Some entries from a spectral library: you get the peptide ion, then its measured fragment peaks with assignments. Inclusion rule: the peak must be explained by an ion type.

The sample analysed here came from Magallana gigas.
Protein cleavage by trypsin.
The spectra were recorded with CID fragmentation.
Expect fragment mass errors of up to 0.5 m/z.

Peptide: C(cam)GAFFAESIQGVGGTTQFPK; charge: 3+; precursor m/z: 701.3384
  244.2 107 <y2>
  391.3 232 <y3>
  496.4 130 <y10++>
  519.4 102 <y4>
  556.4 84 <b10++>
  560.4 280 <y11++>
  583.2 195 <b5>
  584.8 447 <b11++>
  620.5 327 <y5>
  634.5 581 <b12++>
  660.5 106 <y13++>
  663.0 320 <b13++>
  721.5 135 <y6>
  751.6 78 <y15-H2O++>
  760.4 97 <y15++ or y7-H2O>
  778.5 424 <y7>
  779.4 114 <y7 iso1>
  783.4 509 <b7>
  784.4 133 <b7 iso1>
  817.5 336 <y8-H2O>
  818.5 124 <y8-H2O iso1>
  835.5 999 <y8>
  836.4 346 <y8 iso1>
  856.6 198 <b17++>
  870.4 95 <b8>
  898.6 68 <y17-H2O++>
  921.1 193 <b18-H2O++>
  930.1 970 <b18++>
  965.4 173 <b9-H2O>
  973.5 80 <y10-H2O>
  991.6 134 <y10>
  1111.5 184 <b10>
  1112.6 90 <b10 iso1>
  1168.5 291 <b11>
  1169.6 176 <b11 iso1>
  1267.6 107 <b12>
  1268.6 79 <b12 iso1>
Probability correct: 99%

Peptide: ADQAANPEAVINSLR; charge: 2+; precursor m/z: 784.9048
  315.2 30 <b3>
  375.3 29 <y3>
  386.2 35 <b4>
  439.3 44 <b5-H2O>
  457.3 92 <b5>
  458.4 21 <b5 iso1>
  489.3 136 <y4>
  490.3 24 <y4 iso1>
  553.3 42 <b6-H2O>
  554.2 150 <b6-NH3>
  555.2 18 <b6-NH3 iso1>
  571.3 240 <b6>
  572.4 47 <b6 iso1>
  602.4 214 <y5>
  603.4 59 <y5 iso1>
  692.0 91 <y13++>
  701.5 139 <y6>
  702.6 44 <y6 iso1>
  749.6 22 <y14++>
  772.6 101 <y7>
  773.6 30 <y7 iso1>
  776.2 125 <p-H2O++>
  850.4 26 <b9-H2O>
  868.3 71 <b9>
  869.4 14 <b9 iso1>
  901.7 31 <y8>
  949.6 22 <b10-H2O>
  950.4 70 <b10-NH3>
  951.5 21 <b10-NH3 iso1>
  967.5 93 <b10>
  968.5 55 <b10 iso1>
  980.5 25 <y9-H2O>
  981.6 34 <y9-NH3>
  998.6 999 <y9>
  999.6 431 <y9 iso1>
  1063.5 29 <b11-NH3>
  1064.6 19 <b11-NH3 iso1>
  1080.5 102 <b11>
  1081.6 33 <b11 iso1>
  1112.6 317 <y10>
  1113.6 142 <y10 iso1>
  1183.6 106 <y11>
  1184.7 33 <y11 iso1>
  1194.7 31 <b12>
  1195.6 15 <b12 iso1>
  1254.8 32 <y12>
  1255.7 18 <y12 iso1>
  1394.7 26 <b14>
Probability correct: 99%

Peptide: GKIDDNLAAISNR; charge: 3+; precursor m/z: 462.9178
  316.3 235 <y6++>
  376.3 857 <y3>
  377.3 127 <y3 iso1>
  378.8 289 <b7++>
  414.3 999 <b4 or b8++>
  441.2 383 <b9-H2O++ or b9-NH3++>
  449.6 876 <b9++>
  489.3 674 <y4>
  490.4 89 <y4 iso1>
  506.3 746 <b10++>
  560.3 953 <y5>
  561.3 126 <y5 iso1>
  631.4 202 <y6>
  756.4 203 <b7>
  827.4 183 <b8>
  828.4 81 <b8 iso1>
  898.5 209 <b9>
  899.5 69 <b9 iso1>
Probability correct: 99%

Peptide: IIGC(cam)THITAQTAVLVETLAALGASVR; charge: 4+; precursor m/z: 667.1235
  361.3 106 <y3>
  432.3 234 <y4>
  433.3 59 <y4 iso1>
  471.3 83 <y5-H2O>
  489.3 999 <y5>
  490.3 222 <y5 iso1>
  585.4 56 <y6-NH3>
  602.4 233 <y6>
  603.4 62 <y6 iso1>
  634.6 341 <b12++>
  673.5 103 <y7>
  735.5 83 <y15++>
  740.6 323 <b14++>
  744.5 194 <y8>
  790.2 251 <b15++>
  905.2 153 <b17++>
  961.8 73 <b18++>
  997.2 149 <b19++>
  1032.7 477 <b20++>
Probability correct: 99%